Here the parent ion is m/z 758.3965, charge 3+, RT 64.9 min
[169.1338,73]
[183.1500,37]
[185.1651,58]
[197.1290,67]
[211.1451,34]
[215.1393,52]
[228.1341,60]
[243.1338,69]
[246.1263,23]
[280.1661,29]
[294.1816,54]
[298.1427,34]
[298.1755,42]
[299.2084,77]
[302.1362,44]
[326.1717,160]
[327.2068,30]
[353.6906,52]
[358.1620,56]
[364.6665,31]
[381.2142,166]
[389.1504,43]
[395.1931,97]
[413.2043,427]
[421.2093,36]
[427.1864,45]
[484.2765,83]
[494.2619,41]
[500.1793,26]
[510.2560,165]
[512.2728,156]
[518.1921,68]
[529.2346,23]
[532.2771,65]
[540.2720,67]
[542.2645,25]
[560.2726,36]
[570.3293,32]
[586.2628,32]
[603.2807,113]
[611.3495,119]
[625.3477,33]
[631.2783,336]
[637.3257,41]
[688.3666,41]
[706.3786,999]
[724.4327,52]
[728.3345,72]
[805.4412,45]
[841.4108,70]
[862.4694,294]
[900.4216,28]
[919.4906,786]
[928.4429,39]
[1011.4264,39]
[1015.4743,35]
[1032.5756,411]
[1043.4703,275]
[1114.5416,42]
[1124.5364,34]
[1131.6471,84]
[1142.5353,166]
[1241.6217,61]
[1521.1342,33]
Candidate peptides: {"LEDC(cam)LPLSDVVIGGVPVESFK": "99%"}
Modifications: carbamidomethylation on C4 | Precursor mass error: +0.7 ppm | Intensity explained: 84% | Backbone bonds with an ion: 17 of 20 | Species: Gibberella zeae | Measured neutral mass: 2272.168 Da | Order not shown by the fragments: L1-E2, P16-V17, F20-K21
Interpreted peaks: int VP-CO at 169.13, int LP-CO at 183.15, int VP at 197.13, int LP at 211.15, a2 at 215.14, int IGG at 228.13, b2 at 243.13, int PLS-H2O at 280.17, y2 at 294.18, int PLS at 298.18, int SDV at 302.14, int PVE at 326.17, y6++ at 353.69, b3 at 358.16, y3 at 381.21, int DC(cam)L at 389.15, int PLSD at 413.20, b4-H2O at 500.18, y4 at 510.26, int PLSDV at 512.27, b4 at 518.19, int PVESF at 560.27, a5 at 603.28, b5 at 631.28, y6-H2O at 688.37, y6 at 706.38, b6 at 728.33, y7 at 805.44, b7 at 841.41, y8 at 862.47, y9 at 919.49, b8 at 928.44, a9 at 1015.47, y10 at 1032.58, b9 at 1043.47, a10 at 1114.54, b10-H2O at 1124.54, y11 at 1131.65, b10 at 1142.54, b11 at 1241.62

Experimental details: Sample from Fusarium graminearum. Sample conditions: extract: stress granule-enriched fraction. Proteins were subjected to digestion with trypsin. MS used: Q Exactive.